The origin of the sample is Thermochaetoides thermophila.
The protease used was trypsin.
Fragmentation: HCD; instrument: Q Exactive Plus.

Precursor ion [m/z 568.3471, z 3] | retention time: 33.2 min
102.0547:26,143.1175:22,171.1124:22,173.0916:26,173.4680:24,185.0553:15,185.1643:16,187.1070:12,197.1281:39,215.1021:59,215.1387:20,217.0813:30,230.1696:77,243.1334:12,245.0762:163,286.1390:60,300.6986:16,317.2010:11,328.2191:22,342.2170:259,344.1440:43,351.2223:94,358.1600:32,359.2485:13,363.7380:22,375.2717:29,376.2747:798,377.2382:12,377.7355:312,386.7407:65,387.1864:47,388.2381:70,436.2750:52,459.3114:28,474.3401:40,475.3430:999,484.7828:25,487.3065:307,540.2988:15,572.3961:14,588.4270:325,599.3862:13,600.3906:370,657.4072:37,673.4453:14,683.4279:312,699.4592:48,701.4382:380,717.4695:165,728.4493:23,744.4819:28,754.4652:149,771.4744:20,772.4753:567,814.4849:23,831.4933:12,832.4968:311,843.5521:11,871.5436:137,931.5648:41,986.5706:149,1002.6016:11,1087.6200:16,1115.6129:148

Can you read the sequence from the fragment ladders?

At charge 3+, a precursor m/z of 568.3471 gives a neutral mass of 1702.019 Da.

y series, read from the C-terminus, beginning at water plus a proton (19.018):
y1 376.2747: +357.2569 = K(+229.16)
y2 475.3430: +99.0683 = V
y3 588.4270: +113.0840 = L/I
y4 717.4695: +129.0425 = E
y5 832.4968: +115.0273 = D
y6 931.5648: +99.0680 = V
y7 1002.6016: +71.0368 = A
Whole peptide (MH+) minus the last y ion: 700.43 = unidentified residues

b series | from N-terminus | start H+ (1.007):
b1 317.2010: +316.1937 = S with the terminal +229.16
b2 388.2381: +71.0371 = A
b3 487.3065: +99.0684 = V
b4 600.3906: +113.0841 = L/I
b5 701.4382: +101.0476 = T
b6 772.4753: +71.0371 = A
b7 871.5436: +99.0683 = V
b8 986.5706: +115.0270 = D
b9 1115.6129: +129.0423 = E
The gap from the last b ion to the whole peptide (MH+, less water) is 569.40, which corresponds to unidentified residues

Match: (tmt)-SAVLTAVDELVK(tmt), calculated mass 1702.028 Da. The steps do not tell L from I, so the letters chosen there are not shown by the ladders.

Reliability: confident, 99%
Fragment matches:
102.0547  immonium E
143.1175  int AV-CO
171.1124  int AV
173.0916  int TA
187.1070  int VD-CO
197.1281  int LT-H2O
215.1021  int VD
215.1387  int LT
217.0813  int DE-CO
230.1696  tag ion
243.1334  int EL
245.0762  int DE
286.1390  int AVD
317.2010  b(1)
344.1440  int VDE
358.1600  int DEL
359.2485  y(1)-NH3
376.2747  y(1)
387.1864  int TAVD
388.2381  b(2)
459.3114  a(3)
475.3430  y(2)
487.3065  b(3)
572.3961  a(4)
588.4270  y(3)
600.3906  b(4)
673.4453  a(5)
683.4279  b(5)-H2O
699.4592  y(4)-H2O
701.4382  b(5)
717.4695  y(4)
744.4819  a(6)
754.4652  b(6)-H2O
772.4753  b(6)
814.4849  y(5)-H2O
832.4968  y(5)
843.5521  a(7)
871.5436  b(7)
931.5648  y(6)
986.5706  b(8)
1002.6016  y(7)
1087.6200  a(9)
1115.6129  b(9)